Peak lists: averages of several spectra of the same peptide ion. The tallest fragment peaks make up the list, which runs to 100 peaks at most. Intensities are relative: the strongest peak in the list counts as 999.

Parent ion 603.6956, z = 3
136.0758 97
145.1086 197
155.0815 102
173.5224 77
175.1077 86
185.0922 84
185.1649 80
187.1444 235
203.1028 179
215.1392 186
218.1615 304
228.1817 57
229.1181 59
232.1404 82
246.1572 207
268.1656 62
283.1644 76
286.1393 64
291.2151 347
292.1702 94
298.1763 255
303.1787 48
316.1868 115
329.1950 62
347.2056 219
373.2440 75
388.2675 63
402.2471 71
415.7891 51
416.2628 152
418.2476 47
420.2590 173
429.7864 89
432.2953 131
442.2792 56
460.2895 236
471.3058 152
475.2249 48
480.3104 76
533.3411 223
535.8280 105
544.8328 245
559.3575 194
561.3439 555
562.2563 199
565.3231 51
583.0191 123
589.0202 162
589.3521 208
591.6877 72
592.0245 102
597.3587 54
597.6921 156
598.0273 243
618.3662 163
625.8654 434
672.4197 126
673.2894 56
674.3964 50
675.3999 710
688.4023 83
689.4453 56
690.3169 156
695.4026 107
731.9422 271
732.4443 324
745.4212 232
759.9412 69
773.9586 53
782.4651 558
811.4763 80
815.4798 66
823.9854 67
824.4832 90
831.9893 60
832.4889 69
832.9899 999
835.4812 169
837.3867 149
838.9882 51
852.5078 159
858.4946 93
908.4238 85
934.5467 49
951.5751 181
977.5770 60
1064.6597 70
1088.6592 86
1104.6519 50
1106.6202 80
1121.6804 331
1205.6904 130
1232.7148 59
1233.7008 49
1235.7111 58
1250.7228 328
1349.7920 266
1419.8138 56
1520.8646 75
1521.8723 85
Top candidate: [iTRAQ4plex]-TTIVEGLVYRIEK[iTRAQ4plex]
Estimated confidence: very strong, 99%
Not ruled out: nothing close
Modifications: an iTRAQ 4-plex tag on the N-terminus and an iTRAQ 4-plex tag on K13 | Formula: C77[13C]6H141N19[15N]2O23 | Order not fixed by the main ion series: none
Peaks accounted for: 291.2151 is y1; 420.2590 is y2; 533.3411 is y3; 689.4453 is y4; 852.5078 is y5; 951.5751 is y6; 1064.6597 is y7; 1121.6804 is y8; 561.3439 is y8 2+; 1250.7228 is y9; 625.8654 is y9 2+; 1349.7920 is y10; 675.3999 is y10 2+; 731.9422 is y11 2+; 782.4651 is y12 2+; 246.1572 is b1; 347.2056 is b2; 460.2895 is b3; 559.3575 is b4; 688.4023 is b5; 745.4212 is b6; 759.9412 is b12 2+; 402.2471 is y2-H2O; 672.4197 is y4-NH3; 835.4812 is y5-NH3; 418.2476 is y5-NH3 2+; 934.5467 is y6-NH3; 1104.6519 is y8-NH3; 1232.7148 is y9-H2O; 1233.7008 is y9-NH3; 773.9586 is y12-NH3 2+; 329.1950 is b2-H2O; 442.2792 is b3-H2O; 218.1615 is a1; 432.2953 is a3; 597.6921 is p-H2O 3+; 187.1444 is internal TI-CO; 215.1392 is internal TI; 229.1181 is internal VE; 286.1393 is internal VEG; 136.0758 is Y immonium; 145.1086 is tag ion; 598.0273 is p-H2O 3+ isotope; 732.4443 is y11 2+ isotope

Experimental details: Sample source (organism): Plasmodium falciparum. The data were collected using HCD fragmentation.